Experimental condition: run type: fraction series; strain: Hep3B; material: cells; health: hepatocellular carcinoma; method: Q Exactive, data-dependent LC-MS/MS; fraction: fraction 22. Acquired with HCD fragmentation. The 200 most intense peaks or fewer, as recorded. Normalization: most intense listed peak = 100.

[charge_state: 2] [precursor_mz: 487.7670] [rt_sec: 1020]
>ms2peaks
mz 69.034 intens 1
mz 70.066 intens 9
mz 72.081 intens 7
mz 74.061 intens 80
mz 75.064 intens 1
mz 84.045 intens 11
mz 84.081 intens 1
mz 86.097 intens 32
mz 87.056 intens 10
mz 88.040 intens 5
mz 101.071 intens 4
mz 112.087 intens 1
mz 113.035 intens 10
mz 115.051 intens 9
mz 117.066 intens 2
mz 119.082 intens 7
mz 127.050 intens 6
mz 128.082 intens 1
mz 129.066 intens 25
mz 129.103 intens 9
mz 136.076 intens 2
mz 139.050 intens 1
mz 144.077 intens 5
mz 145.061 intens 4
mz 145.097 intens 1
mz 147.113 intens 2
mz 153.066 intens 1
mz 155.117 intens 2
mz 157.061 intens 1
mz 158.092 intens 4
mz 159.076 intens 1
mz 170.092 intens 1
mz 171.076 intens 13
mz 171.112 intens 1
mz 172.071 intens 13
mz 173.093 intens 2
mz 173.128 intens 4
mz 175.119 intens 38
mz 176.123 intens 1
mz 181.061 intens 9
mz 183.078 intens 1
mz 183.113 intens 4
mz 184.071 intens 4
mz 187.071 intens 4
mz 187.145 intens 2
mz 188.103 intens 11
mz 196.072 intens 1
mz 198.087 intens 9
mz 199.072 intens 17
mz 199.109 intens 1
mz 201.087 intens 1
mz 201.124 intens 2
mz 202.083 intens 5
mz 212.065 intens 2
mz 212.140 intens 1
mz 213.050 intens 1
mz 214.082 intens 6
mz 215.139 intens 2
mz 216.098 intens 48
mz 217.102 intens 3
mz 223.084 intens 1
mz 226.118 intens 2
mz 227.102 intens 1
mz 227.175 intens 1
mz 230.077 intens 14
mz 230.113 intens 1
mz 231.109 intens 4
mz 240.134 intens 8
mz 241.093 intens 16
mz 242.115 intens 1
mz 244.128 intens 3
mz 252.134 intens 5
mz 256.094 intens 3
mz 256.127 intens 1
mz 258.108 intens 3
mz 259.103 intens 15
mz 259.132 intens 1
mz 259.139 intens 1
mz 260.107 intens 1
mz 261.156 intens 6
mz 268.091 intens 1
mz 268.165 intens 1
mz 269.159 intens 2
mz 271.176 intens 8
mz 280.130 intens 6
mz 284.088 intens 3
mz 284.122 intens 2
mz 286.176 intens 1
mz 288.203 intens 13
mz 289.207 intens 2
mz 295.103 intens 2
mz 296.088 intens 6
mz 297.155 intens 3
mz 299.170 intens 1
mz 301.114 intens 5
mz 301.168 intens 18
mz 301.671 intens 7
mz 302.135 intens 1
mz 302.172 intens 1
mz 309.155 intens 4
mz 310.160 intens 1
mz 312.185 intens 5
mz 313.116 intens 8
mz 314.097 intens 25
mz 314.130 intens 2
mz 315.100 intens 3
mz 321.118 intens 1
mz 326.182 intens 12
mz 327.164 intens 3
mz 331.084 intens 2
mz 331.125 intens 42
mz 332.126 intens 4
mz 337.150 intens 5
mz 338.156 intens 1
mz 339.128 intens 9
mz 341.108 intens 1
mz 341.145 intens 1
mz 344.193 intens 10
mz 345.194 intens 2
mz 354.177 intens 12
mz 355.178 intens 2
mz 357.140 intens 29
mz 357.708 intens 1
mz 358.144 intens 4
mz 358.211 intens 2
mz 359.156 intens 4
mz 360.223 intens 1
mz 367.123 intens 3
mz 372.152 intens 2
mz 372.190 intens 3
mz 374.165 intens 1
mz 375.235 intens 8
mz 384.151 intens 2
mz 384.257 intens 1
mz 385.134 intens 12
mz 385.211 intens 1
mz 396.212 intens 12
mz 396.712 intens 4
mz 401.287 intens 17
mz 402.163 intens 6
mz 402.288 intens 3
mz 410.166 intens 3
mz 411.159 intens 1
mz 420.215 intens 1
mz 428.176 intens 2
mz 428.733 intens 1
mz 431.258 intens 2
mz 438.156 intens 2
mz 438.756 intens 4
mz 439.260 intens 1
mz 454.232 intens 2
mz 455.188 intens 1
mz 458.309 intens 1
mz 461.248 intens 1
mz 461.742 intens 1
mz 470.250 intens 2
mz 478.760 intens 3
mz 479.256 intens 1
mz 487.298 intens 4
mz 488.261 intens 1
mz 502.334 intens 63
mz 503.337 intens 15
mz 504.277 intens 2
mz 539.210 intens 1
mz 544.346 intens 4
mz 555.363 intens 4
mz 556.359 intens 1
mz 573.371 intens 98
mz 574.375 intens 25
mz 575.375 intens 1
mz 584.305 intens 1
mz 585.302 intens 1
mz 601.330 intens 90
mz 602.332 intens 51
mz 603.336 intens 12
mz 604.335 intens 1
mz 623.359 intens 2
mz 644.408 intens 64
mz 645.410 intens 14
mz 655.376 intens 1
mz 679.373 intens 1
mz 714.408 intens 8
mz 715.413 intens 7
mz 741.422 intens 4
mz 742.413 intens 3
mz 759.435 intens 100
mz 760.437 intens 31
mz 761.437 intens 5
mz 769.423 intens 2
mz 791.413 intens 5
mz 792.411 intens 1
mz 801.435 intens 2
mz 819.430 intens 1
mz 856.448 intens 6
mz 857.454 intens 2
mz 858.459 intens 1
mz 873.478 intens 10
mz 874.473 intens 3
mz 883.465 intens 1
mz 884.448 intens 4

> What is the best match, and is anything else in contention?
1) TNDAATILR | 99%

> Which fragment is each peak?
y1 +R 175.119, y2 +L 288.203, y3 +I 401.287, y4 +T 502.334, y5 +A 573.371, y6 +A 644.408, y7 +D 759.435, y8 +N 873.478, b2 +TN 216.098, b3 +D 331.125, b4 +A 402.163, y1-NH3 158.092, y2-NH3 271.176, y3-NH3 384.257, y5-H2O 555.363, y7-H2O 741.422, y7-NH3 742.413, y8-NH3 856.448, y8-NH3++ 428.733, b2-H2O 198.087, b2-NH3 199.072, b3-H2O 313.116, b3-NH3 314.097, b4-H2O 384.151, b4-NH3 385.134, b5-H2O 455.188, a1 74.061, a2 188.103, a4 374.165, prec-H2O++ 478.760, prec-NH3++ 479.256, internal-AT-CO 145.097, internal-DA-CO 159.076, internal-AT 173.093, internal-DA 187.071, internal-TI-CO 187.145, internal-ND-CO 202.083, internal-TI 215.139, internal-AAT-H2O 226.118, internal-IL 227.175, internal-ND 230.077, internal-AAT 244.128, internal-DAA 258.108, internal-ATI-H2O 268.165, internal-ATI 286.176, internal-NDA 301.114, internal-DAAT 359.156, internal-NDAA 372.152, L/I immonium 86.097, N immonium 87.056, D immonium 88.040, R-NH3 immonium 112.087, a1 iso1 75.064, y1 iso1 176.123, b2 iso1 217.102, y2 iso1 289.207, b3-NH3 iso1 315.100, b3 iso1 332.126, y3 iso1 402.288, y4 iso1 503.337, y5 iso1 574.375, y5 iso2 575.375, y6 iso1 645.410, y7 iso1 760.437, y7 iso2 761.437, y8-NH3 iso1 857.454, y8-NH3 iso2 858.459